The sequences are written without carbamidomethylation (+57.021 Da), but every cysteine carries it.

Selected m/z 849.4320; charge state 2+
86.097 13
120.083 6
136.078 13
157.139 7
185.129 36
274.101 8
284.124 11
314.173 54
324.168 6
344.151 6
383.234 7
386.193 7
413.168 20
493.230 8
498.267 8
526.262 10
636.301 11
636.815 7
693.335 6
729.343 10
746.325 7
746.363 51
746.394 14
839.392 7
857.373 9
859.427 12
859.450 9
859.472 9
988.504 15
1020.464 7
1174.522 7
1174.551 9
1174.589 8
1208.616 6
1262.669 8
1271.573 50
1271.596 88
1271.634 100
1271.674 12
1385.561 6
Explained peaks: [(746.363, "y7"), (859.450, "y8 +L"), (988.504, "y9 +E"), (1174.551, "y11 +GE"), (1271.596, "y12 +P"), (636.301, "y12++"), (185.129, "b2 +AL"), (314.173, "b3 +E"), (729.343, "y7-NH3"), (284.124, "PGE internal"), (413.168, "PGEE internal"), (86.097, "imm(L/I)")]
ID: ALEIPGEELPGVCSAR
Reliability: highly likely
Elemental formula: C72H120N20O25S
Calculated monoisotopic mass: 1696.8454 Da
Mass error: +2.4 ppm
Bond coverage: 7 of 15
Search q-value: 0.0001
Protein match: NADPH:adrenodoxin oxidoreductase, mitochondrial (FDXR, P22570)
Position in protein: 140-155
Species: Homo sapiens
Measured neutral mass: 1696.849 Da
Order taken from the database: A1-L2, G6-E7, P10-R16

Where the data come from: The analysed material came from Homo sapiens. Proteolysis: trypsin. Data acquired on TripleTOF 5600.